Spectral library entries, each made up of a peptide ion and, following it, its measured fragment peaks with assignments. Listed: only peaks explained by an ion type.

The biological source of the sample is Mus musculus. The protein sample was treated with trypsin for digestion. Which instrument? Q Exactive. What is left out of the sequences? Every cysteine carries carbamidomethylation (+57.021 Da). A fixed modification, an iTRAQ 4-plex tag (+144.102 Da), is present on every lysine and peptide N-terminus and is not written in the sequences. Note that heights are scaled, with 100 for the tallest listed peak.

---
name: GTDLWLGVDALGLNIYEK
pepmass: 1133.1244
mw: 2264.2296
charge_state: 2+
mz_values: [136.076, 145.108, 159.092, 200.140, 202.129, 228.134, 275.183, 285.155, 291.215, 303.179, 343.161, 357.175, 398.239, 400.194, 402.246, 418.205, 420.257, 503.295, 513.274, 531.289, 583.321, 689.374, 696.405, 699.360, 717.369, 810.447, 830.452, 887.476, 923.531, 980.552, 986.542, 1093.641, 1101.573, 1164.675, 1172.609, 1279.702, 1435.794]
intensity_values: [7, 5, 3, 2, 2, 3, 2, 3, 20, 6, 2, 3, 2, 3, 6, 100, 10, 6, 2, 50, 20, 13, 8, 2, 19, 7, 10, 9, 3, 7, 2, 2, 4, 4, 3, 2, 2]
ann: ["imm(Y)", "cleaved tag", "imm(W)", "internal-LN-CO", "b1", "internal-LN", "a2", "internal-GLN", "y1", "b2", "internal-GVDA", "internal-DALG", "internal-LGLN", "b3-H2O", "y2-H2O", "b3", "y2", "a4", "b4-H2O", "b4", "y3", "a5", "y4", "b5-H2O", "b5", "y5", "b6", "b7", "y6", "y7", "b8", "y8", "b9", "y9", "b10", "y10", "y12"]
Match confidence: 99%

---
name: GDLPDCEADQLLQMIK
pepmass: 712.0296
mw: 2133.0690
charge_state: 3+
mz_values: [101.071, 102.055, 133.043, 145.109, 291.214, 317.159, 404.301, 430.241, 535.337, 642.321, 663.398, 776.480, 931.394, 1002.438]
intensity_values: [15, 17, 11, 39, 100, 19, 32, 62, 32, 31, 18, 18, 24, 27]
ann: ["imm(Q)", "imm(E)", "imm(C(cam))", "cleaved tag", "y1", "b2", "y2", "b3", "y3", "b5", "y4", "y5", "b7", "b8"]
Match confidence: 99%

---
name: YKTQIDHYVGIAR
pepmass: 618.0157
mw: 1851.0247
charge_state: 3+
mz_values: [101.071, 110.071, 136.076, 145.108, 158.093, 175.119, 229.130, 242.150, 246.156, 253.093, 273.134, 301.129, 320.160, 405.241, 408.229, 416.262, 465.743, 515.330, 519.298, 578.820, 580.370, 587.828, 612.010, 678.394, 809.477, 815.454, 922.563, 930.481, 1037.588]
intensity_values: [9, 63, 38, 55, 10, 53, 11, 13, 9, 11, 9, 12, 8, 48, 14, 37, 10, 75, 100, 10, 9, 39, 9, 71, 19, 51, 9, 32, 40]
ann: ["imm(Q)", "imm(H)", "imm(Y)", "cleaved tag", "y1-NH3", "y1", "y2-NH3", "internal-QI", "y2", "internal-DH", "internal-HY-CO", "internal-HY", "internal-YVG", "b4^2", "y7^2", "y4", "y8^2", "y5", "b6^2", "b7-H2O^2", "b2", "b7^2", "parent-H2O^3", "y6", "b4", "y7", "b5", "y8", "b6"]
Match confidence: 99%